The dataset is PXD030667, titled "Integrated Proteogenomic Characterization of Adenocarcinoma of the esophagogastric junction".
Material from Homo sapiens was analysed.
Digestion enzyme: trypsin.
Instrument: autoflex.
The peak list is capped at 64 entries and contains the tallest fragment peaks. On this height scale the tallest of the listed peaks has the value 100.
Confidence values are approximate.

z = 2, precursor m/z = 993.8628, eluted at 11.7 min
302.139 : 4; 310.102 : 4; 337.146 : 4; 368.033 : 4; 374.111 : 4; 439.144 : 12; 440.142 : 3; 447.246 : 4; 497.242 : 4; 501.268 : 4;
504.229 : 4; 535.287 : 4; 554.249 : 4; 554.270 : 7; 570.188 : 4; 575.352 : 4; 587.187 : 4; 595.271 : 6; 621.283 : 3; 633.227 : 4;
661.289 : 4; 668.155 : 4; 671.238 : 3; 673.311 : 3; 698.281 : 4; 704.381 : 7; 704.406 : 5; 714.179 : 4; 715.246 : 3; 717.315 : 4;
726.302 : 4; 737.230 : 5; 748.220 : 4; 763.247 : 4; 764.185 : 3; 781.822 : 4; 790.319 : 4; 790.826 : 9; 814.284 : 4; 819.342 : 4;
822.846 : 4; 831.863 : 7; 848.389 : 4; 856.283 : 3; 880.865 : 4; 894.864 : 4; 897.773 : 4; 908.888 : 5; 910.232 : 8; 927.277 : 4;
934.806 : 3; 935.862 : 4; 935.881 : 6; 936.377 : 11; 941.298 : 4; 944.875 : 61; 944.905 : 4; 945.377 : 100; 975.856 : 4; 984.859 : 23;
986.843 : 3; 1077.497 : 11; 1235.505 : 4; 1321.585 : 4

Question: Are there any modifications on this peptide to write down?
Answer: Yes, record cyclisation to pyroglutamate on the N-terminus and phosphorylation on T3.

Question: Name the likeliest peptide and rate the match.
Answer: (-17.03)-QDT(+79.97)EEDEEEDEKDKGK [99%]

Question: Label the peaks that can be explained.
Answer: prec-H3PO4++ M+1 945.38, prec-H3PO4++ 944.88, prec-H2O++ 984.86, b4-H3PO4 439.14, y9 1077.50, b7 910.23, y14-H3PO4++ 831.86, y10-NH3++ 595.27, y6 704.41, b8-H3PO4 941.30, y13++ 790.32, y5 575.35, y11 1321.59, internal EKDK 501.27, y13-NH3++ 781.82, b3-H3PO4 310.10, y11++ 661.29

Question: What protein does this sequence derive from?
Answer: Nuclear migration protein nudC (NUDC, Q9Y266), residues 143 to 158.